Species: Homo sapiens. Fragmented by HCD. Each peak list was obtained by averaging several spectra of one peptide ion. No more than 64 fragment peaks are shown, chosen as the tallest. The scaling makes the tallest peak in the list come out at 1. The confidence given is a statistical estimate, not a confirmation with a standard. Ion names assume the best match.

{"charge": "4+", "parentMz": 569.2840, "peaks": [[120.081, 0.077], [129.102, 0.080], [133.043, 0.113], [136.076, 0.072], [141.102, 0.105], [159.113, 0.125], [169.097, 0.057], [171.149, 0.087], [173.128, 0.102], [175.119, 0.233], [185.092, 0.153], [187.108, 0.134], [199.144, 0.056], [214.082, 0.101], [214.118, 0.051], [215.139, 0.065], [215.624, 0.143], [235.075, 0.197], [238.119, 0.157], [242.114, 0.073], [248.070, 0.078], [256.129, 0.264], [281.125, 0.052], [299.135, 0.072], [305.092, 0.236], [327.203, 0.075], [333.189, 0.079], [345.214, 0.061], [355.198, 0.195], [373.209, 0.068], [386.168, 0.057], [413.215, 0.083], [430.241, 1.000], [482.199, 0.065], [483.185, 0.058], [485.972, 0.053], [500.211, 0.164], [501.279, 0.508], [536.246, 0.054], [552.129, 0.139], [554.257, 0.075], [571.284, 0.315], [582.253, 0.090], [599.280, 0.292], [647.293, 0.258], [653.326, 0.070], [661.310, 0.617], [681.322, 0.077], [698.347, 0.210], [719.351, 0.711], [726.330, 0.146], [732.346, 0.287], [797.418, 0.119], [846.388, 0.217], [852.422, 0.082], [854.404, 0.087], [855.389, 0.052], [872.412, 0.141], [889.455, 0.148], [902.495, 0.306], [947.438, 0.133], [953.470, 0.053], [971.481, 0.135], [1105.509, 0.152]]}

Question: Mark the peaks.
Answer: 133.043 immonium C(cam) | 159.113 a2 | 169.097 b2-18 | 171.149 internal VV-28 | 175.119 y1 | 185.092 internal PS | 187.108 b2 | 199.144 internal VV | 214.118 internal NV | 215.624 y4^2 | 256.129 b3-18 | 281.125 internal PSN-18 | 299.135 internal PSN | 333.189 y3 | 345.214 a4 | 355.198 b4-18 | 373.209 b4 | 386.168 internal PSNS | 413.215 y4-17 | 430.241 y4 | 500.211 internal PSNSN | 501.279 y5 | 599.280 internal PSNSNV | 653.326 b7-18 | 661.310 y6 | 732.346 y7 | 846.388 y8 | 854.404 b9-18 | 855.389 b9-17 | 872.412 b9 | 947.438 y9 | 953.470 b10-18 | 971.481 b10 | 1105.509 y11

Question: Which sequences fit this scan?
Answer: VSSVPSNSNVVVGTTNAC(+57.02)APSAR (very high)

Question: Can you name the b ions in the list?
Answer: b2, b4, b9 and b10.

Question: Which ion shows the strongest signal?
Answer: m/z: 430.241 | Ion: y4 | Description: the last 4 residues (PSAR), charge 1+

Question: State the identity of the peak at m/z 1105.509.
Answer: At m/z 1105.509: y11, corresponding to the last 11 residues (GTTNACAPSAR), charge 1+.

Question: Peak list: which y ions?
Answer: y1, y3, y4, y5, y6, y7, y8, y9 and y11.